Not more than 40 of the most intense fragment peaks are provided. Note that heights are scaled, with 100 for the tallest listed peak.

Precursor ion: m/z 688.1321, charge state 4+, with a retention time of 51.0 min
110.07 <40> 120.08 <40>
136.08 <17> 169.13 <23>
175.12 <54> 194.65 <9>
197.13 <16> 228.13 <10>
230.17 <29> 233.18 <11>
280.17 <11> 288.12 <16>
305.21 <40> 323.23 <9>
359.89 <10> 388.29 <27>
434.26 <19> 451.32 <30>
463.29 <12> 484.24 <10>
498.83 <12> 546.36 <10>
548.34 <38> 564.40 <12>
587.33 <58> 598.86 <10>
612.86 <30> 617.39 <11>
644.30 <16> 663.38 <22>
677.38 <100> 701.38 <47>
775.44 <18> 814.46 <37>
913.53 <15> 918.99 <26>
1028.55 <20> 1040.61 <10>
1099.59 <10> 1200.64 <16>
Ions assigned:
175.12 → y1 +R
587.33 → y5
701.38 → y6 +N
814.46 → y7 +I
913.53 → y8 +V
1028.55 → y9 +D
1099.59 → y10 +A
1200.64 → y11 +T
434.26 → b1 +(+304.21)-E
548.34 → b5(2+)
612.86 → b6(2+) +E
677.38 → b7(2+) +E
775.44 → b9(2+) +PV
918.99 → b12(2+) +TAD
169.13 → PV-CO internal
197.13 → PV internal
228.13 → IN internal
288.12 → TAD internal
484.24 → PVTAD internal
305.21 → intact tag
Possible sequences:
#1 (+304.21)-EAGTK(+304.21)EEPVTADVINPMALR (confidence 99%)
Theoretical neutral mass: 2748.4977 Da | Mass error: +0.6 ppm | Intensity explained: 63% | Bonds covered: 12 of 19 | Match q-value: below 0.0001 | Residues whose order the peaks leave open: A2-K5, P8-V9, P16-L19

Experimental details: The sample originates from Homo sapiens. Sample details: strain: LNCaP; material: nuclear lysate. The digest was prepared with trypsin. Data were collected with HCD fragmentation on Orbitrap Exploris 480.